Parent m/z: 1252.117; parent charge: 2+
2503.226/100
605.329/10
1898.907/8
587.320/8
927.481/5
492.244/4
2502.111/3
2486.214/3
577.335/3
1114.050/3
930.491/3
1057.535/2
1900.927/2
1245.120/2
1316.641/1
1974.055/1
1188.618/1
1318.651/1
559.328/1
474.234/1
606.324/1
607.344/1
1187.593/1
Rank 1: YINTIPVEEQPEYPGNLELER
Match probability: 90%
Also possible: nothing close
Molecular formula: C112H171N27O38; Calculated monoisotopic mass: 2502.2278 Da; Cleavages seen: 6 of 20; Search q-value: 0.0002; Source protein: Pyruvate dehydrogenase E1 component (aceE, P0AFG9); Taxon: Escherichia coli; Observed mass: 2502.219 Da; Peptide ends: one end was not made by the enzyme; Order not fixed by the main ion series: Y1-I2, N3-T4, P6-E8, E9-Q10, P11-Y13, P14-R21
Ion assignments: 2503.226 is precursor, 605.329 is b5, 1898.907 is y16, 587.320 is b5-H2O, 927.481 is y8, 492.244 is b4, 577.335 is a5, 1114.050 is y19++, 930.491 is b8, 1316.641 is y11, 474.234 is b4-H2O, 1187.593 is b10

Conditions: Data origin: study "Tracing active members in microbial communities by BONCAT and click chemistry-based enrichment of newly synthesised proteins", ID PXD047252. The study covers Saccharomyces cerevisiae and Escherichia coli str. K-12 substr. W3110. Recorded for this sample: extract: newly synthesised protein eluate (amino acid-blocked streptavidin beads). The peptides result from digestion with trypsin. Instrument: Bruker Daltonics timsTOF series.